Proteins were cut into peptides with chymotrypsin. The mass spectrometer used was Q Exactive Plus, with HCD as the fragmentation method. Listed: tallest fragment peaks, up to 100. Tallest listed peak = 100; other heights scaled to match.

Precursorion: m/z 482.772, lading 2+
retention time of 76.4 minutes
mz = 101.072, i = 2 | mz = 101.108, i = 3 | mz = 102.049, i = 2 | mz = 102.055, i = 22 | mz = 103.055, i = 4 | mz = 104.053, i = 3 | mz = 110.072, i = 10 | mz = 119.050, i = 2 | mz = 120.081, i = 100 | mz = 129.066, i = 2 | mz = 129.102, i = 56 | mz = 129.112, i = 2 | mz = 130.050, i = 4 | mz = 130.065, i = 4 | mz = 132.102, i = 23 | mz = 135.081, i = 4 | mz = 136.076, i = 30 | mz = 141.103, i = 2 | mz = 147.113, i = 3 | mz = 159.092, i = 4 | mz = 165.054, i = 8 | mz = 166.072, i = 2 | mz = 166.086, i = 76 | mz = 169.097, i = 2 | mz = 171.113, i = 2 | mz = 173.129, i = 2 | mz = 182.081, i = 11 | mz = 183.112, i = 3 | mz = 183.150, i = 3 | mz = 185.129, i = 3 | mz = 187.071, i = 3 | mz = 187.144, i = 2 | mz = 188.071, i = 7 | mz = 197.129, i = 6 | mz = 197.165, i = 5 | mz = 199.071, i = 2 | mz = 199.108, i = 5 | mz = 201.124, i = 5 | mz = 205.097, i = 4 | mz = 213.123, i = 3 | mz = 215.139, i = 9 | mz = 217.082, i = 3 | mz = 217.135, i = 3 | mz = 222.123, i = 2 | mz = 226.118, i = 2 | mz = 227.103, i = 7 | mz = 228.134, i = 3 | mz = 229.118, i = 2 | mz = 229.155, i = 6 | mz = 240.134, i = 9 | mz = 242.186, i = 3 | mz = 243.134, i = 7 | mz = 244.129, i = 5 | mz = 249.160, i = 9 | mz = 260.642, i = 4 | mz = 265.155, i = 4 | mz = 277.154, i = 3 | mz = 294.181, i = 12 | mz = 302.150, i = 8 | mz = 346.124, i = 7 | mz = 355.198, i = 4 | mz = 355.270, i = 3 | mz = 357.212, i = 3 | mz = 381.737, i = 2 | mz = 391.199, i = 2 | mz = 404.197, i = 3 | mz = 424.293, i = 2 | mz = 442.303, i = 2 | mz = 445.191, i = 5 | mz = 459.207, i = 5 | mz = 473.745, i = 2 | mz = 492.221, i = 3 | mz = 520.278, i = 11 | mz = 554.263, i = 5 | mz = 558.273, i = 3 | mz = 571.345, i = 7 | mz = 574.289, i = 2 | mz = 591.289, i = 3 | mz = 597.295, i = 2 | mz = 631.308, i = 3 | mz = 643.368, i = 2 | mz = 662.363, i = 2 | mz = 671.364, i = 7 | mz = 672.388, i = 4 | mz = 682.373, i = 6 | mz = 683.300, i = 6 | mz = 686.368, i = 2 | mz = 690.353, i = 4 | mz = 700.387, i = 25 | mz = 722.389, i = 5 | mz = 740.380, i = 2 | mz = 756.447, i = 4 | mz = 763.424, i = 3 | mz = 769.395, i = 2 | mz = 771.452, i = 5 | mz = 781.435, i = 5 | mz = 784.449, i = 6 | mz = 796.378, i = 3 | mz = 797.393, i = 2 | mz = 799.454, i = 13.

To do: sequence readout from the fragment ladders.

From precursor m/z 482.772 and charge 2+, the neutral mass comes to 963.529 Da.

b-ion ladder, read starting at the N-terminus, from a single proton (1.007):
b2 242.186: +241.179 = a mass that would fit K + L/I
b3 355.270: +113.084 = L/I
b4 442.303: +87.033 = S
b5 571.345: +129.042 = E
b6 700.387: +129.042 = E
b7 799.454: +99.067 = V
From the last b ion up to MH+ less water: 147.07 = F

From these steps alone: [241.179 Da]LSEEVF. L stands for leucine or isoleucine, which have the same mass.

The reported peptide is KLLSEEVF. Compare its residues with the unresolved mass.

The gap of 241.179 is KL, calculated 241.179.
Peptide mass: 963.528 Da (calculated).

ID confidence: secure, 99%
Fragment ions: 101.11 = a1 | 102.06 = Imm-E | 120.08 = Imm-F | 166.09 = y1 | 242.19 = b2 | 265.16 = y2 | 346.12 = int SEE | 355.27 = b3 | 424.29 = b4-H2O | 442.30 = b4 | 445.19 = int SEEV | 459.21 = int LSEE | 571.35 = b5 | 672.39 = a6 | 682.37 = b6-H2O | 700.39 = b6 | 799.45 = b7